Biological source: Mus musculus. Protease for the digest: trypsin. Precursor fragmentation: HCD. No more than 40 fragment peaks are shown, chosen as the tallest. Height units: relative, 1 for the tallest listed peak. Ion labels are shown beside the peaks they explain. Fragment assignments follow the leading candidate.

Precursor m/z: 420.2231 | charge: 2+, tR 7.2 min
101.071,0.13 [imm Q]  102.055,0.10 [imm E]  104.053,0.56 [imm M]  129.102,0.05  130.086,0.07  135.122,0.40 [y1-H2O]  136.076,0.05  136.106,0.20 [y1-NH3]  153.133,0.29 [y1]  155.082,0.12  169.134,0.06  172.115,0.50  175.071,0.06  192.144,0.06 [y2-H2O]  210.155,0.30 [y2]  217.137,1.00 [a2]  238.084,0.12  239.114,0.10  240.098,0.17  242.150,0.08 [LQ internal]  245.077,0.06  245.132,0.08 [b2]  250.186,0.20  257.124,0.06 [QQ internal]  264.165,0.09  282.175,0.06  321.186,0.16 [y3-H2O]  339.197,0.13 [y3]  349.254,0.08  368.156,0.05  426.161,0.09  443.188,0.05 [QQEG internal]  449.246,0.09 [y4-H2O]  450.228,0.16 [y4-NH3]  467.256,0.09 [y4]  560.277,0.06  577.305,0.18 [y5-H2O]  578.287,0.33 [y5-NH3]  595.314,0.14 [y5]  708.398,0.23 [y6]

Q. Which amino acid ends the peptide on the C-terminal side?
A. K, that is, lysine.

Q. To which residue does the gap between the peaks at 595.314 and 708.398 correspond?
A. Between the peaks lies a gap of 113.084, matching leucine or isoleucine (L/I), for which the residue mass is 113.084.

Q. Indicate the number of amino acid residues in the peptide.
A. It has 7 residues.

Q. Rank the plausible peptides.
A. MLQQEGK(+6) (99%)

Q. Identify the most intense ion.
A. At m/z 217.137 the ion is a2, which denotes the first 2 residues (ML), charge 1+, minus CO.

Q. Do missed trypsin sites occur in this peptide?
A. There are none.

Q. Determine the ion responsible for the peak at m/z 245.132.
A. The ion at m/z 245.132 is b2, corresponding to the first 2 residues (ML), charge 1+.